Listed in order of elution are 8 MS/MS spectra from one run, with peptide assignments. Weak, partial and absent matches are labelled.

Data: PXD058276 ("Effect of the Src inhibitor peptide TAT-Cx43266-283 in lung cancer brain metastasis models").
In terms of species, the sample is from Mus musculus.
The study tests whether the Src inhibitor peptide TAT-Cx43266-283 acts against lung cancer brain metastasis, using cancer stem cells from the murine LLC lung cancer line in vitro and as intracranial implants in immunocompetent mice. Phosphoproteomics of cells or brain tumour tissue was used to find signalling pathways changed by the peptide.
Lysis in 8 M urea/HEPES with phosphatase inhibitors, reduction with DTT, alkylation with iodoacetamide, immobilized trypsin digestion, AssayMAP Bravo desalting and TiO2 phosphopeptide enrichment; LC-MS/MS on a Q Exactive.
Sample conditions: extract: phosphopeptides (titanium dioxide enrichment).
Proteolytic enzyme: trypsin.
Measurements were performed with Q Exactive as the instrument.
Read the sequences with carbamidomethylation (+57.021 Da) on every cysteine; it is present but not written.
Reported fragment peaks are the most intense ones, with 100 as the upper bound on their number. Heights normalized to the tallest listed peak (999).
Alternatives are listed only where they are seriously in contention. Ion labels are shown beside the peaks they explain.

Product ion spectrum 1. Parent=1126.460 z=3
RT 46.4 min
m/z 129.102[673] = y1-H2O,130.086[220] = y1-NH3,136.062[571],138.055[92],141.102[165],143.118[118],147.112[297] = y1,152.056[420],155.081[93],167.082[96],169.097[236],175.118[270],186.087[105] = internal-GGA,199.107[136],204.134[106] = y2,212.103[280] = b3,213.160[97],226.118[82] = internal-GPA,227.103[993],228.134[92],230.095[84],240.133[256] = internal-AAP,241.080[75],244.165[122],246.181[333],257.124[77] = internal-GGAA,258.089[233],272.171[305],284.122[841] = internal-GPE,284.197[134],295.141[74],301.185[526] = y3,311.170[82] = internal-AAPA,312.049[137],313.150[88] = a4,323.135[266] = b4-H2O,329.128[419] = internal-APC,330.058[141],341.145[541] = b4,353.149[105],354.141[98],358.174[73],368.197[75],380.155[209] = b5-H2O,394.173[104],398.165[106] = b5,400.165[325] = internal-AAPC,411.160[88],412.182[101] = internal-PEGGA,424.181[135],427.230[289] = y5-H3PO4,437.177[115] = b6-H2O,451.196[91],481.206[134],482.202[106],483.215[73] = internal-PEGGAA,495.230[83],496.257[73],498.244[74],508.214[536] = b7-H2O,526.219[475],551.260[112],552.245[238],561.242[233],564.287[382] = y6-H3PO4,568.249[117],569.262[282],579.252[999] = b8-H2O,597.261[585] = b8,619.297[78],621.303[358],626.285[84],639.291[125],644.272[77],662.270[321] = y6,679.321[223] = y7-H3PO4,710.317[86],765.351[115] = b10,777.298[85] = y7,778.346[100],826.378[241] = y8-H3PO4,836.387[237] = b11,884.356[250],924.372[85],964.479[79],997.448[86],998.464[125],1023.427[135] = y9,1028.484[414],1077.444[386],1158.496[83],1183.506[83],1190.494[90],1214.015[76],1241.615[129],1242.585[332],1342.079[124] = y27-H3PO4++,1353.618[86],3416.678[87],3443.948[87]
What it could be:
  GGPEGGAAPAAPCAAGSGPADTEM[Oxidation]EEVFDHGS[Phospho]PGK | 90%
Modifications: oxidation on M24 and phosphorylation on S32; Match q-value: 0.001; Neutral mass: 3376.358 Da; Residues whose order the peaks leave open: G1-P3, G6-A8, P9-A10, P12-E26, V27-F28, H30-S32

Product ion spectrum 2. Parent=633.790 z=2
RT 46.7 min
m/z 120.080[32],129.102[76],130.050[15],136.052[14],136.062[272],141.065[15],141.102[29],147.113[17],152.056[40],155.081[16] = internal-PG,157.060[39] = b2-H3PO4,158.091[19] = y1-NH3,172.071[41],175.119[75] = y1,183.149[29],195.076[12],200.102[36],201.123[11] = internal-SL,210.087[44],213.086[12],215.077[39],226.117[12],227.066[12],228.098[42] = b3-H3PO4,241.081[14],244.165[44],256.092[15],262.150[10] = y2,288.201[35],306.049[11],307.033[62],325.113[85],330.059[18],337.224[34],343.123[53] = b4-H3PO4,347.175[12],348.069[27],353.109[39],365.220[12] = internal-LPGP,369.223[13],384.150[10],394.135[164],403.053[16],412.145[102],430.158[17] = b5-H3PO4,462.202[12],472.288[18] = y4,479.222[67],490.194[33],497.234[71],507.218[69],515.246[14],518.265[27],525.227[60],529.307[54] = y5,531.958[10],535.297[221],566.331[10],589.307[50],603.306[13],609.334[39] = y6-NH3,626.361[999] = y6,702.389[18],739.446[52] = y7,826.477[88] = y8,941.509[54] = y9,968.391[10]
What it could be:
  S[Phospho]SADSLPGPISR | 50%
  SS[Phospho]ADSLPGPISR | 45%
Neutral mass: 1265.565 Da

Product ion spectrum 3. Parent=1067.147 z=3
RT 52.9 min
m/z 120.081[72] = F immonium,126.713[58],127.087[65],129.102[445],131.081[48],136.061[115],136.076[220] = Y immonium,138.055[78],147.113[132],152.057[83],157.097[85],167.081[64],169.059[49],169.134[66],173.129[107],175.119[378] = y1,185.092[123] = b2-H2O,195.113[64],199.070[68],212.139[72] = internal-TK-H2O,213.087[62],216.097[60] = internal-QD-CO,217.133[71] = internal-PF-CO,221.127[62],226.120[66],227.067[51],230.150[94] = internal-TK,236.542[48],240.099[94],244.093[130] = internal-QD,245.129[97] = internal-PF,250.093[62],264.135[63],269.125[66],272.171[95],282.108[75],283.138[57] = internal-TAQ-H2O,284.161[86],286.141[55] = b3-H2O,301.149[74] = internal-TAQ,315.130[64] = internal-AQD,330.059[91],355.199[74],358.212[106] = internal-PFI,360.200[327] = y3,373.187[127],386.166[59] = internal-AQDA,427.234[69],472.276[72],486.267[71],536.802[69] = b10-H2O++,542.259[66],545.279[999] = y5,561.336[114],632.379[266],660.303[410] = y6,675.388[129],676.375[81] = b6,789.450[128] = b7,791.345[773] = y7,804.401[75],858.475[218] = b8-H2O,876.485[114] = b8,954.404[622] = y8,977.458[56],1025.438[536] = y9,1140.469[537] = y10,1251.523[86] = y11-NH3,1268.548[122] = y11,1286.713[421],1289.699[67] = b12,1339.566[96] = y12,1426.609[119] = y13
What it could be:
  TTTKPFISITAQS[Phospho]STESAQDAYMDGQGQR | 25%
  TTTKPFISIT[Phospho]AQSSTESAQDAYMDGQGQR | 25%
  TTTKPFISITAQSS[Phospho]TESAQDAYMDGQGQR | 25%
  TTTKPFISITAQSST[Phospho]ESAQDAYMDGQGQR | 10%
Neutral mass: 3198.419 Da

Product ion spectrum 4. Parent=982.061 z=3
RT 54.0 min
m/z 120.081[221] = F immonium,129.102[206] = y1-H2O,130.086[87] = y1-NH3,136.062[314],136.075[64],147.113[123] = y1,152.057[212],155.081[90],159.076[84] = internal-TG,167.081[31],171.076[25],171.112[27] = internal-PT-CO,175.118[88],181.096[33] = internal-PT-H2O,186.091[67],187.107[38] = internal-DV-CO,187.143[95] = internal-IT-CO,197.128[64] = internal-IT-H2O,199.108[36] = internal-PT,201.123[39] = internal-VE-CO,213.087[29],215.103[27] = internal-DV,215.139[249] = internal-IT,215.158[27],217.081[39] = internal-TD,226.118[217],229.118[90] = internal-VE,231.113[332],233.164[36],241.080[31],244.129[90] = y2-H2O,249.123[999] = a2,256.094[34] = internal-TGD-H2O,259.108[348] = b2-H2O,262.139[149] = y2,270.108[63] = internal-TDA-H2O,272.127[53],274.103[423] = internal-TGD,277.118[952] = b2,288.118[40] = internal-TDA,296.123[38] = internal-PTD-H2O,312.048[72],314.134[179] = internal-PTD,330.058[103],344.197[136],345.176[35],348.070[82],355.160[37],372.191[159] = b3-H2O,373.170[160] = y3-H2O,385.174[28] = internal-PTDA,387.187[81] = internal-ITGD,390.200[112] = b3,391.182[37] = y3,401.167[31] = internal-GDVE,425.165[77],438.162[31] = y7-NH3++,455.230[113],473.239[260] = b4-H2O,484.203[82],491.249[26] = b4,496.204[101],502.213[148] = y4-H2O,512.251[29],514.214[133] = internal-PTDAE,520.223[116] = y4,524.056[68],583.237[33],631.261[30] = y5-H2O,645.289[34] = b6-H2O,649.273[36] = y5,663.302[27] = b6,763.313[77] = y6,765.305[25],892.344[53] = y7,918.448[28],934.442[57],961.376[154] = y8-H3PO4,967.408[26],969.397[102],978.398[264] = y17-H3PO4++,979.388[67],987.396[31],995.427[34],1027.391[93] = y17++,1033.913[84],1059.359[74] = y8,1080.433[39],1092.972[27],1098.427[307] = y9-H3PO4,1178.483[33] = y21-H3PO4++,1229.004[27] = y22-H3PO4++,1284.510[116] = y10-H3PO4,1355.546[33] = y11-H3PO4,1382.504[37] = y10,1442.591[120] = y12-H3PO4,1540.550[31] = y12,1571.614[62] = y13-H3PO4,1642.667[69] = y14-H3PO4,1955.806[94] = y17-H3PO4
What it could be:
  EFITGDVEPTDAESAWHS[Phospho]ENEEEDK | 99%
Modifications: phosphorylation on S18; Neutral mass: 2943.161 Da; Residues whose order the peaks leave open: E1-F2, G5-D6, V7-E8, P9-E13, S14-A15, W16-H17

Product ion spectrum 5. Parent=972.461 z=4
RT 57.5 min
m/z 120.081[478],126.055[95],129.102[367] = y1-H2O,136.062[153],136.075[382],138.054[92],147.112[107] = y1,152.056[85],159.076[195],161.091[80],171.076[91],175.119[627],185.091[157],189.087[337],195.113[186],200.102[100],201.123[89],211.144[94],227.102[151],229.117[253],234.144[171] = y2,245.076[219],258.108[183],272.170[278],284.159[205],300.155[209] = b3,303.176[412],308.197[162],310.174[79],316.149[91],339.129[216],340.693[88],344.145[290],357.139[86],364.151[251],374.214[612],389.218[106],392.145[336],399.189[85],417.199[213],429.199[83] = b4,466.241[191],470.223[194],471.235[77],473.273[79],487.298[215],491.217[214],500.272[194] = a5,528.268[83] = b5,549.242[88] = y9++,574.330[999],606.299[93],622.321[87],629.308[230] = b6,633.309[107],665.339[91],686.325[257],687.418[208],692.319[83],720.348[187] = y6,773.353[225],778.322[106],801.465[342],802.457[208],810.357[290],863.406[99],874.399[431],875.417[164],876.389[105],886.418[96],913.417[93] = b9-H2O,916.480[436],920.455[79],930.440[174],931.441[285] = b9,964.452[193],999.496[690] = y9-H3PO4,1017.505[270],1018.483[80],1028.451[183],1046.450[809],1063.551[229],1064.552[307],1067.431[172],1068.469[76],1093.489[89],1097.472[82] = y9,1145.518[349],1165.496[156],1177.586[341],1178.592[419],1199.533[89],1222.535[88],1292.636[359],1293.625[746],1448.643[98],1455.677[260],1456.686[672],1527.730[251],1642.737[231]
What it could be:
  ALDEVTSSQPPPPPPPPPPTQEAQETTPS[Phospho]LDEELSK | 35%
  ALDEVTSSQPPPPPPPPPPTQEAQETT[Phospho]PSLDEELSK | 25%
  ALDEVTSSQPPPPPPPPPPTQEAQET[Phospho]TPSLDEELSK | 20%
  ALDEVTSSQPPPPPPPPPPT[Phospho]QEAQETTPSLDEELSK | 5%
Neutral mass: 3885.815 Da

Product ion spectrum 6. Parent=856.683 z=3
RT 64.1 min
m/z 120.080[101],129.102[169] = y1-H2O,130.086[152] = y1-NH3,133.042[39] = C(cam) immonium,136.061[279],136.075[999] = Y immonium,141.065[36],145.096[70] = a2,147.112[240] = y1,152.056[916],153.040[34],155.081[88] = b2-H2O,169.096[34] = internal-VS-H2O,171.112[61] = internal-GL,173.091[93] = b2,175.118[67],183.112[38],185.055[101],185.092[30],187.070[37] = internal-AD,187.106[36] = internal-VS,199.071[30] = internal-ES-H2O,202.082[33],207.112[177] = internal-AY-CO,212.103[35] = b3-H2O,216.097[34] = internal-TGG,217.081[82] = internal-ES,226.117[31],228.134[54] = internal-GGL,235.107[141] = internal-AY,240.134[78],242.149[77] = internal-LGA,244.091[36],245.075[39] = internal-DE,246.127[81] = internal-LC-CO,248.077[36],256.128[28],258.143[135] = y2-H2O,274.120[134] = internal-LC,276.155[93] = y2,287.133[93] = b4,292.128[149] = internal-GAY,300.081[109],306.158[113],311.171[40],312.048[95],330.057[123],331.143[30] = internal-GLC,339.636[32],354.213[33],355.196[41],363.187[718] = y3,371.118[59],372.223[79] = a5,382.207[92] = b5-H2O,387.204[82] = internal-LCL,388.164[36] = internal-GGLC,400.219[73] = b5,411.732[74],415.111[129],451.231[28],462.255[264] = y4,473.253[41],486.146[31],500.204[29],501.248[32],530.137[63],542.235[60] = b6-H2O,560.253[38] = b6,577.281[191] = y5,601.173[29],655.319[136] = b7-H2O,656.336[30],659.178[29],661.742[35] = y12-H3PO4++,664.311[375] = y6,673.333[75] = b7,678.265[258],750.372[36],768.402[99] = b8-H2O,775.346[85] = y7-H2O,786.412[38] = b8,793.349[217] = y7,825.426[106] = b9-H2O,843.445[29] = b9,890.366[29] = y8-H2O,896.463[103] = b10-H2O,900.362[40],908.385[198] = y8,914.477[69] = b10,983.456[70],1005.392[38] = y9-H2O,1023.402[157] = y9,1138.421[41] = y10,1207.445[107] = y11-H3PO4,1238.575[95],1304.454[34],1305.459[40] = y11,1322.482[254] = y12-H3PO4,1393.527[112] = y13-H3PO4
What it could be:
  ATGGLCLLGAYADS[Phospho]DDDESDVSEK | 99%
Modifications: phosphorylation on S14; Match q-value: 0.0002; Neutral mass: 2567.027 Da; Residues whose order the peaks leave open: A1-T2, Y11-D13

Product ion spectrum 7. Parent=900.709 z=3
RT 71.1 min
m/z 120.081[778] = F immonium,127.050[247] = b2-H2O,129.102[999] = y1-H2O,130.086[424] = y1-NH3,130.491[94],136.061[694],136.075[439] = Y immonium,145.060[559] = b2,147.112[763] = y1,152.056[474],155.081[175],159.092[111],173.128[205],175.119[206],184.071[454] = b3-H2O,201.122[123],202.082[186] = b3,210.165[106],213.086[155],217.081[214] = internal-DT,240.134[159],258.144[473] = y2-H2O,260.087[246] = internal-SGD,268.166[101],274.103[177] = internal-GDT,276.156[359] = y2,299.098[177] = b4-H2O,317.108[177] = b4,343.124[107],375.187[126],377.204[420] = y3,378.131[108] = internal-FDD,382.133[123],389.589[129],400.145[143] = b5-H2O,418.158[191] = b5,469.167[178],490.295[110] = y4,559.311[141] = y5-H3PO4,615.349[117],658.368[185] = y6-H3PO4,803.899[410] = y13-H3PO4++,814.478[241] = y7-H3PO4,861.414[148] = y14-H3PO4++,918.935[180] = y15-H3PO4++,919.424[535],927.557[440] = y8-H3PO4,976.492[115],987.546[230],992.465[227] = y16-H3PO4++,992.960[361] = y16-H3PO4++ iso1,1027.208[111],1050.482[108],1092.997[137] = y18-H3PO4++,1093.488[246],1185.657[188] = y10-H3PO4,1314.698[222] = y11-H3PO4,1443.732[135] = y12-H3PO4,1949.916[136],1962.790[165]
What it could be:
  GSGDTSNFDDYEEEEIRVS[Phospho]ITEK | 99%
Modifications: phosphorylation on S19; Neutral mass: 2699.105 Da; Residues whose order the peaks leave open: G1-S2, S6-S19

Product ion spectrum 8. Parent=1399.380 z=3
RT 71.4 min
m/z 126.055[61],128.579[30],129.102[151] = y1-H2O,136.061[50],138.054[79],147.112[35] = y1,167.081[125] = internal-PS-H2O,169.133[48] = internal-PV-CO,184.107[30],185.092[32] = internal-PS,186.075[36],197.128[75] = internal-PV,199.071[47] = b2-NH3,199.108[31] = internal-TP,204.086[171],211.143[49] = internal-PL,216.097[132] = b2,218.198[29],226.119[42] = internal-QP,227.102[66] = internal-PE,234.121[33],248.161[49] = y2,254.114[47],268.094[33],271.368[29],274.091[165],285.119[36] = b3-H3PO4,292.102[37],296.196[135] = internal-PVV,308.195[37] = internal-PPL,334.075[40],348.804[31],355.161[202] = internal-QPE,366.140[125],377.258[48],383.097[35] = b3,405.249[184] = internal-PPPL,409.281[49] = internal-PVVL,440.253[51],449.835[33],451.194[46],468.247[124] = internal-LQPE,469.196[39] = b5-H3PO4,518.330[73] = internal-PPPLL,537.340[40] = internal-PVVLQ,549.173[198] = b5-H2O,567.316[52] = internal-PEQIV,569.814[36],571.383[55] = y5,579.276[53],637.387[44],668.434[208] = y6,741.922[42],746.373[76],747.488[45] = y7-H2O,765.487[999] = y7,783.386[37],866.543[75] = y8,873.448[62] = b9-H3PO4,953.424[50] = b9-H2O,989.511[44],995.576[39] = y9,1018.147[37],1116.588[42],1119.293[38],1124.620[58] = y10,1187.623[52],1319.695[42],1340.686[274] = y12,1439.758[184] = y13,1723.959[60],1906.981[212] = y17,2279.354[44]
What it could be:
  SQS[Phospho]PSPPPLPEDLEKAPVVLQPEQIVSEEETPPPLLTK | 80%
  SQSPS[Phospho]PPPLPEDLEKAPVVLQPEQIVSEEETPPPLLTK | 10%
Neutral mass: 4195.118 Da